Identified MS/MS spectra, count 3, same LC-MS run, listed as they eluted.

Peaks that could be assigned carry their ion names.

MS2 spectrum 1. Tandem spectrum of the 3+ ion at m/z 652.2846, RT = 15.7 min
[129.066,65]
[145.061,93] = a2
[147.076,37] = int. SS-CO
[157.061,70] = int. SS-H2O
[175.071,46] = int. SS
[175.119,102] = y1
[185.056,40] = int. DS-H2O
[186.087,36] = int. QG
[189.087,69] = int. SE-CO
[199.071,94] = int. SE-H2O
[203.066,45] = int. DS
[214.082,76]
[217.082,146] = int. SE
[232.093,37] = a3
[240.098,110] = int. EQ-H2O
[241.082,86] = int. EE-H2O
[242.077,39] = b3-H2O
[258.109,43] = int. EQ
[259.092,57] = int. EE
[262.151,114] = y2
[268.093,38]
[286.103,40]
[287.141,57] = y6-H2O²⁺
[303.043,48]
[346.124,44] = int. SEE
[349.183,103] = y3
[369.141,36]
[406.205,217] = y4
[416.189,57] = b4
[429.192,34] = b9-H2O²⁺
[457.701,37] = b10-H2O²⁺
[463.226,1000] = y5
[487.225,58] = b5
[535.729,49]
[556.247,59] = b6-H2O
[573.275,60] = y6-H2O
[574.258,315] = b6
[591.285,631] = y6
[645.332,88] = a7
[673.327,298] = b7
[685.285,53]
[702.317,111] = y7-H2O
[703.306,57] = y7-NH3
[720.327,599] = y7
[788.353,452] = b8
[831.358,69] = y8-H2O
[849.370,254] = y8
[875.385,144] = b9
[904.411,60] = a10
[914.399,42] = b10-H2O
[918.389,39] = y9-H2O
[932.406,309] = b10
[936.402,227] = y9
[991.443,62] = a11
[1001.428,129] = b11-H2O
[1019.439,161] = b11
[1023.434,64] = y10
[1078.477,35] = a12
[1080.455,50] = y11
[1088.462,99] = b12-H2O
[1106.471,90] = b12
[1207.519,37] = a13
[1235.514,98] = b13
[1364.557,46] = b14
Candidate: DGSRASVDSGSSEEQGGSSR
Posterior probability: 0.99
Chemical formula: C72H119N27O37; Residues whose order the peaks leave open: D1-R4

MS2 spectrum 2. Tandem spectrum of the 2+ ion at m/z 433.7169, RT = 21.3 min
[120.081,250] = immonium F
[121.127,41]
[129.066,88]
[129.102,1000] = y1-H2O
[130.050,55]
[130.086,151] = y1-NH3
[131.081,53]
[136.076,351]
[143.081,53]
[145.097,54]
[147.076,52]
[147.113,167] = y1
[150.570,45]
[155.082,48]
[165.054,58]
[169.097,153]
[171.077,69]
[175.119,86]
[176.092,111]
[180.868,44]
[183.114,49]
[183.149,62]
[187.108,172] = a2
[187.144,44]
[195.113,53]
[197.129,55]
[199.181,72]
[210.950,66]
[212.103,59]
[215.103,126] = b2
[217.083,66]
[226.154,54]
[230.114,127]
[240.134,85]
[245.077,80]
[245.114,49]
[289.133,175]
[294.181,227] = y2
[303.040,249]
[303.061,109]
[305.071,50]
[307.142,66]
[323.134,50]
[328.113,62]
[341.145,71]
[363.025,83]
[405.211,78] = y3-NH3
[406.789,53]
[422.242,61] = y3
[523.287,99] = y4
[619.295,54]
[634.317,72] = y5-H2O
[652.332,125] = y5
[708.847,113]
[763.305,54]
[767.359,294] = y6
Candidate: VDETQFK
Posterior probability: 0.99
Chemical formula: C38H59N9O14; Residues whose order the peaks leave open: none

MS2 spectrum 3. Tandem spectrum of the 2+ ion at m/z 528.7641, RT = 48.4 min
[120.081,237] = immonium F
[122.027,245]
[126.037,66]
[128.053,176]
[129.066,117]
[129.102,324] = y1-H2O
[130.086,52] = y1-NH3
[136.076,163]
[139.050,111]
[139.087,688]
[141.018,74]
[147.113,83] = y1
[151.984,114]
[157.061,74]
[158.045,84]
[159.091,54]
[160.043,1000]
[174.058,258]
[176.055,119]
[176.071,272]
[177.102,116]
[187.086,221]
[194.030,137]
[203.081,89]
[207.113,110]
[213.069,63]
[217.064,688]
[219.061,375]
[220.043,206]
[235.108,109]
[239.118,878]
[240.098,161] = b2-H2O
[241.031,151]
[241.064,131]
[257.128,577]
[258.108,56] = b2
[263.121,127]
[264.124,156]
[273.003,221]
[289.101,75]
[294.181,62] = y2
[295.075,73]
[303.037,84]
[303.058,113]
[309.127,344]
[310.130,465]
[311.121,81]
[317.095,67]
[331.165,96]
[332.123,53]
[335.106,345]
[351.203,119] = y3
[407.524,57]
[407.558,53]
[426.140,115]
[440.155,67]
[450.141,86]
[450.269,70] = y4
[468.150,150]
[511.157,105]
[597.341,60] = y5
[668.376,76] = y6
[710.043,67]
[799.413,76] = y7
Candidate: EQMAFVGFK
Posterior probability: 0.90
Chemical formula: C49H73N11O13S; Residues whose order the peaks leave open: E1-Q2

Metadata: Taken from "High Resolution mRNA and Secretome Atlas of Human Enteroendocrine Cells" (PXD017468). Organism of origin: Homo sapiens. Human gut organoids were induced to form enteroendocrine cells by transient NEUROG3 expression to map the hormones and peptides these cells secrete. Conditioned media from forskolin-stimulated organoids were split by a 10 kDa filter, and the endogenous peptide filtrate was analysed by LC-MS. Ileal enteroendocrine organoid secretomes are compared with control organoids in triplicate. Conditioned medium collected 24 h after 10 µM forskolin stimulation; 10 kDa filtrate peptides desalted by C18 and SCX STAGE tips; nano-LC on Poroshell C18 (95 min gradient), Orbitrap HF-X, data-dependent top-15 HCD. Protease used: trypsin. The technique used to fragment the peptides was HCD.